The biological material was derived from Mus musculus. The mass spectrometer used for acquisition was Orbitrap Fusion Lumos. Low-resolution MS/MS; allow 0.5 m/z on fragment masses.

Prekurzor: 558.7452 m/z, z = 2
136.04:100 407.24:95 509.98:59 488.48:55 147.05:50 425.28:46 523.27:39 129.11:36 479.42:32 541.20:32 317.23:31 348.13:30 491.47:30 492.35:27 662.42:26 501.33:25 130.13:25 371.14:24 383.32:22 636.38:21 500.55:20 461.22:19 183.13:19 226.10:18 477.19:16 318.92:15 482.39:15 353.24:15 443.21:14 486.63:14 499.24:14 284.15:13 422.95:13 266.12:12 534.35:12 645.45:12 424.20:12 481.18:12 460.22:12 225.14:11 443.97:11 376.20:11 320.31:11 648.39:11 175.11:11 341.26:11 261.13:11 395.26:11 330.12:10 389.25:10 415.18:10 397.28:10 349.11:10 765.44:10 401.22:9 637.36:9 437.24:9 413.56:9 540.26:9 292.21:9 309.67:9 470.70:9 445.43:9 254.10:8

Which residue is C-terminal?
K (lysine).

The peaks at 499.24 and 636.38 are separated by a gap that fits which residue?
A residue mass of 137.06, that of histidine (H), matches the observed gap of 137.14.

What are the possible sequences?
{"AS[+79.9663]LEHQSHK": "confident"}

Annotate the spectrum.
{"129.11": "y1-H2O", "147.05": "y1", "254.10": "b3-H3PO4", "266.12": "y2-H2O", "284.15": "y2", "371.14": "y3", "383.32": "y6^2 or b4-H3PO4", "481.18": "b4", "499.24": "y4", "509.98": "precursor-H3PO4^2", "523.27": "y8^2", "636.38": "y5", "637.36": "y5 iso1", "648.39": "b6-H3PO4", "765.44": "y6"}